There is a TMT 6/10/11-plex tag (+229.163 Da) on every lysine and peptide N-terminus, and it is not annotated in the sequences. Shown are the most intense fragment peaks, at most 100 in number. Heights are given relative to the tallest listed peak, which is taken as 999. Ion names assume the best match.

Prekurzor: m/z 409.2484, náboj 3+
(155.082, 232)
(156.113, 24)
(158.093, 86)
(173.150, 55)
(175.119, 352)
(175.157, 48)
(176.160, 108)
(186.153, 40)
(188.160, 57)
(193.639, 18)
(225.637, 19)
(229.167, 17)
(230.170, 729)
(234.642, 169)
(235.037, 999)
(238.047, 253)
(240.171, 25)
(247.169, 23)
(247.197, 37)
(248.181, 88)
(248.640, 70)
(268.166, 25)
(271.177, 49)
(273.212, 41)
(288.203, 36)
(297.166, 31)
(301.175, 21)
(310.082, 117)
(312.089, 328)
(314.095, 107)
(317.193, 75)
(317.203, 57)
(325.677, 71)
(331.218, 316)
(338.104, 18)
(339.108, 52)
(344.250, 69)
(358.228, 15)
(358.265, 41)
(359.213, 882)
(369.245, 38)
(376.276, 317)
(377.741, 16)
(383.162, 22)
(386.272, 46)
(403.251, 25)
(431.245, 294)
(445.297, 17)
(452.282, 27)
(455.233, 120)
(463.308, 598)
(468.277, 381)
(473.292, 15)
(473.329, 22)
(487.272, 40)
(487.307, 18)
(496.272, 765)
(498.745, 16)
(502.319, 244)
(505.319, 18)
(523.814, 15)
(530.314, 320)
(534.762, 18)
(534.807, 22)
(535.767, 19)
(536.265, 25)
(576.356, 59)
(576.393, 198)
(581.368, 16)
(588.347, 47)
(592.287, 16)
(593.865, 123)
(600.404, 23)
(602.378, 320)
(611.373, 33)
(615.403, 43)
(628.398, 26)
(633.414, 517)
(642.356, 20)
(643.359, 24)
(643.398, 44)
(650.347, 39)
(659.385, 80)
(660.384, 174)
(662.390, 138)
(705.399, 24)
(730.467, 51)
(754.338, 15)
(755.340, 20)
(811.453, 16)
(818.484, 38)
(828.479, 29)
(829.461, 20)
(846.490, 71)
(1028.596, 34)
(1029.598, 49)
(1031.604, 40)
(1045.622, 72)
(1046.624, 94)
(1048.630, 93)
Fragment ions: 230.170 is intact tag | 248.640 is b2++ | 268.166 is PGL internal | 297.166 is b3++ | 325.677 is b4++ | 331.218 is a1 | 358.265 is y1-H2O | 359.213 is b1 | 376.276 is y1 | 445.297 is y2-H2O | 463.308 is y2 | 468.277 is a2 | 496.272 is b2 | 576.393 is y3 | 615.403 is y4-H2O | 633.414 is y4 | 650.347 is b4 | 730.467 is y5
Proposed sequence: EHPGLSK, probability 99%
Formula: C49[13C]8H94N12[15N]2O15 | Theoretical neutral mass: 1224.7232 Da | Share of listed intensity explained: 43% | Cleavages seen: 6 of 6 | Measured neutral mass: 1224.723 Da

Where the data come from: Sample organism: Drosophila melanogaster. The sample: run type: fraction series; strain: w1118; material: thorax (skeletal muscle), male; mixed conditions: age 1 week and 8 weeks; fraction: 14. Enzymatic digestion was performed using trypsin. Fragment spectra were generated by HCD and measured on Orbitrap Fusion.